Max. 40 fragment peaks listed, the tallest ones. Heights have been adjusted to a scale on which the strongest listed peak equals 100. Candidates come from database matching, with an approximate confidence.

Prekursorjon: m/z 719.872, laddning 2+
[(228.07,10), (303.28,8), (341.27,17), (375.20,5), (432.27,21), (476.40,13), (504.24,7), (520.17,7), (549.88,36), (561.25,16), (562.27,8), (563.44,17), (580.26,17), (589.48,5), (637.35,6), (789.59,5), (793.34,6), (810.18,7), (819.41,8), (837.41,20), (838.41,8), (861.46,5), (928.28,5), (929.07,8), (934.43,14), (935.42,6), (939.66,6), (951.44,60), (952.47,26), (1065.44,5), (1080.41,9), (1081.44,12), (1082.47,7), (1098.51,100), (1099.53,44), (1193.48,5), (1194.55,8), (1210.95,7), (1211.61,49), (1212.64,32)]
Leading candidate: NIIFNEFEERK
Certainty: confident
Other candidates: none
Molecular formula: C65H99N17O20
Calculated monoisotopic mass: 1437.7252 Da
Matched intensity: 81%
Bonds covered: 7 of 10
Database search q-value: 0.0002
Protein match: Transcription termination/antitermination protein NusA (nusA, Q6MMS7)
Protein positions: 130-140
Residues the ladder does not order: N1-I2, E6-F7, R10-K11
Peak labels: 303.28 [y2 +RK], 432.27 [y3 +E], 561.25 [y4 +E], 837.41 [y6 +EF], 951.44 [y7 +N], 476.40 [y7^2], 1098.51 [y8 +F], 549.88 [y8^2], 1211.61 [y9 +I], 228.07 [b2 +NI], 341.27 [b3 +I], 819.41 [y6-18], 934.43 [y7-17], 1081.44 [y8-17], 1193.48 [y9-18], 1194.55 [y9-17], 861.46 [b7-17], 562.27 [y4 M+1], 838.41 [y6 M+1], 935.42 [y7-17 M+1], 952.47 [y7 M+1], 1082.47 [y8-17 M+1], 1099.53 [y8 M+1], 1212.64 [y9 M+1]

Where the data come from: The study tests whether the histone-fold protein Bd0055 is an abundant chromatin component in the predatory bacterium Bdellovibrio bacteriovorus. Label-free proteomics was done on whole cell extracts of attack-phase cells and on sucrose-gradient fractions (soluble top fraction versus nucleoid fraction) to measure protein abundance and nucleoid enrichment. This deposit holds whole cell extract runs and top-fraction runs, each in duplicate. The sample: organism: Bdellovibrio bacteriovorus; material: cells; extract: sucrose gradient top fraction (soluble cytosolic proteins); method: LTQ Orbitrap Velos, CID, 120 min stepped gradient. Digestion of the proteins employed trypsin. The peptide ions were fragmented by CID. Fragment m/z values are accurate only to about 0.5.